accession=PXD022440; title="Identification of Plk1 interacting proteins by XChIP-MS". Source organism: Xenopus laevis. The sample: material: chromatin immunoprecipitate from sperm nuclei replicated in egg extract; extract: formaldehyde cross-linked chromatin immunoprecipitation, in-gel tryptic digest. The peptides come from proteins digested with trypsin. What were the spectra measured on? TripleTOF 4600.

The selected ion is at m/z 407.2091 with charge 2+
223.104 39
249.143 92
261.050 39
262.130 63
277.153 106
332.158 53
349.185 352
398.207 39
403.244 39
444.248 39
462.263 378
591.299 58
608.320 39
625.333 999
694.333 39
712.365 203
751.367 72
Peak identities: y(3) +SSR at 349.185; y(4) +L at 462.263; y(5) +Y at 625.333; y(6) +S at 712.365; y(3)-NH3 at 332.158; parent-H2O++ at 398.207; int. YL at 277.153
Top hit: TSYLSSR (0.99)
Mods: none
Calculated mass: 812.4028 Da
Precursor mass error: +1.0 ppm
Intensity explained: 80%
Cleavages seen: 4 of 6
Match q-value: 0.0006
Source protein: Apoptosis-inducing factor 1, mitochondrial (aifm1.L, A0A1L8F6P6)
Neutral mass: 812.404 Da